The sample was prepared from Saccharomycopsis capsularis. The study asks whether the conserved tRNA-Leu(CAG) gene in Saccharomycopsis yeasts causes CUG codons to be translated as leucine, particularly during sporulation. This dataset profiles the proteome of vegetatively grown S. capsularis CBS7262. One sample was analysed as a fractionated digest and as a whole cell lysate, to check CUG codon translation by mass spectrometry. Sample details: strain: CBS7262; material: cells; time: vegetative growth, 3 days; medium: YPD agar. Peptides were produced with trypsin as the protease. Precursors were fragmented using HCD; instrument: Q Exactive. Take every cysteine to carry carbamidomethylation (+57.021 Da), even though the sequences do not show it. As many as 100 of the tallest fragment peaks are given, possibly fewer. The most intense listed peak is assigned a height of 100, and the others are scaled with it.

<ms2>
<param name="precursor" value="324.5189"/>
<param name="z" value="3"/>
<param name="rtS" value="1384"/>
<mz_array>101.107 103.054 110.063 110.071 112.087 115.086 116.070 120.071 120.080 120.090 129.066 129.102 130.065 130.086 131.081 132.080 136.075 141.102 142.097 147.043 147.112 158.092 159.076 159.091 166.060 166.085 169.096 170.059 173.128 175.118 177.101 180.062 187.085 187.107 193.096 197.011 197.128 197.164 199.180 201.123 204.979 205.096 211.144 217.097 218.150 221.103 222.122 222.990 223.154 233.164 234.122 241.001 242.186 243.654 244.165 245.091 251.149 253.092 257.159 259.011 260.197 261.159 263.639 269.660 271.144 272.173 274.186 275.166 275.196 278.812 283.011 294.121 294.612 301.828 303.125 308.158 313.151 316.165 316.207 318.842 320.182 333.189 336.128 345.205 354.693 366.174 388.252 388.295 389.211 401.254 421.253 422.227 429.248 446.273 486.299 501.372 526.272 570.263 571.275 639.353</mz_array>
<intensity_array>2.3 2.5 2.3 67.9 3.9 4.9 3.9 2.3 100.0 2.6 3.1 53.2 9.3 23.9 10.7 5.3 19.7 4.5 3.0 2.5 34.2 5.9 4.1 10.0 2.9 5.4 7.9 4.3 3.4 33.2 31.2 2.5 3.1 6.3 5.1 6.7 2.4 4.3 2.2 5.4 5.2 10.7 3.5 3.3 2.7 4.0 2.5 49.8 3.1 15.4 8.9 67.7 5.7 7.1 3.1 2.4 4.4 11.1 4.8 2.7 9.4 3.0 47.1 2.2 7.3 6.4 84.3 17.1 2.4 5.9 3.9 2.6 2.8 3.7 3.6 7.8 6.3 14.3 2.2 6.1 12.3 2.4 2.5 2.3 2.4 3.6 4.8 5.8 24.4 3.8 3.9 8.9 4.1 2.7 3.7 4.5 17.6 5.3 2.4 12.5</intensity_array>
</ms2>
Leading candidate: KGFLHDVR (very high)
PTMs: none
Explained intensity: 50%
Backbone bonds with an ion: 6 of 7
Protein match: Pyruvate dehydrogenase E1 component subunit alpha (DASC09_014810, A0AAV5QHQ6)
Residues: 396-403
Measured neutral mass: 970.535 Da
Stretches of unproven order: G2-F3
Annotated peaks: y1 = 175.12 | y2 = 274.19 | y3 = 389.21 | y4 = 526.27 | y4++ = 263.64 | y5 = 639.35 | y5++ = 320.18 | y7++ = 422.23 | b3 = 333.19 | b4 = 446.27 | y1-NH3 = 158.09 | y2-NH3 = 257.16 | b2-NH3 = 169.10 | b3-NH3 = 316.17 | b4-NH3 = 429.25 | a1 = 101.11 | parent-NH3+++ = 318.84 | internal GF-CO = 177.10 | internal GF = 205.10 | internal LH-CO = 223.15 | internal FL-CO = 233.16 | internal LH = 251.15 | internal HD = 253.09 | internal FL = 261.16 | internal LHD = 366.17 | imm(H) = 110.07 | imm(R-NH3) = 112.09 | imm(F) = 120.08